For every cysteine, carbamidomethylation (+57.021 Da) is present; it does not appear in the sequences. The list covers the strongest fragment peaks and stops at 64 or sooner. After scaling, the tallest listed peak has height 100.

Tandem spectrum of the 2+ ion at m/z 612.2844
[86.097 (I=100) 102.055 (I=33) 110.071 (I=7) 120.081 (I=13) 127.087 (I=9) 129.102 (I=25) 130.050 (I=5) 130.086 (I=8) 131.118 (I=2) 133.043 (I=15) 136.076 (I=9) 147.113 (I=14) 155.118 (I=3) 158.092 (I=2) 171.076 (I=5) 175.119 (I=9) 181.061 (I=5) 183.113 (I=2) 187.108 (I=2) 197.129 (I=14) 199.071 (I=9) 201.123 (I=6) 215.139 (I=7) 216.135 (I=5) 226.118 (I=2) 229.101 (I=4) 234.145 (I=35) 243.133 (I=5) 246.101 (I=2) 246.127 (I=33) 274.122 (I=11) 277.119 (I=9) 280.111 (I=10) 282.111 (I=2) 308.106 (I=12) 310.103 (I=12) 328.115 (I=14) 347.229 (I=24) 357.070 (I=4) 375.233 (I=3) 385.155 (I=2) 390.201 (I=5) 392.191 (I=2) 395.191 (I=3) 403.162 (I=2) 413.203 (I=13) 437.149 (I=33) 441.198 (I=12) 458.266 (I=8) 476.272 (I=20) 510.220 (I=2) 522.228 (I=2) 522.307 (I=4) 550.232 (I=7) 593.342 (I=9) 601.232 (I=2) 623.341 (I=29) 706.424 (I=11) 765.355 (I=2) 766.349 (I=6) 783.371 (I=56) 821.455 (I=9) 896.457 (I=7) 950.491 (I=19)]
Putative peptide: [Gln->pyro-Glu]-QSEICFELSK
Reliability: high
Mods: cyclisation to pyroglutamate on the N-terminus; Precursor mass error: +0.2 ppm; Source protein: Uncharacterized protein (DPMN_101509, A0A9D4R964); Location: 101-110; Organism: Dreissena polymorpha; Observed mass: 1222.554 Da
Fragment matches: 147.11 [y1] | 234.15 [y2] | 347.23 [y3] | 476.27 [y4] | 623.34 [y5] | 783.37 [y6] | 392.19 [y6²⁺] | 896.46 [y7] | 199.07 [b2] | 328.12 [b3] | 441.20 [b4] | 601.23 [b5] | 129.10 [y1-H2O] | 130.09 [y1-NH3] | 216.14 [y2-H2O] | 458.27 [y4-H2O] | 765.36 [y6-H2O] | 766.35 [y6-NH3] | 181.06 [b2-H2O] | 310.10 [b3-H2O] | 171.08 [a2] | 413.20 [a4] | 183.11 [int(LS-H2O)] | 201.12 [int(LS)] | 215.14 [int(EI-CO)] | 243.13 [int(EI)] | 246.13 [int(IC-CO)] | 274.12 [int(IC)] | 277.12 [int(FE)] | 280.11 [int(CF-CO)] | 308.11 [int(CF)] | 385.16 [int(EIC-H2O)] | 390.20 [int(FEL)] | 403.16 [int(EIC)] | 437.15 [int(CFE)] | 550.23 [int(EICF)] | 86.10 [imm. L/I] | 102.06 [imm. E] | 120.08 [imm. F] | 133.04 [imm. C(cam)]

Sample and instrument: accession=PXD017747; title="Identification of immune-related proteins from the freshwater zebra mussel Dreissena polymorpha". The sample under study is from Dreissena polymorpha. The digest was prepared with trypsin. Instrument of acquisition: Q Exactive HF.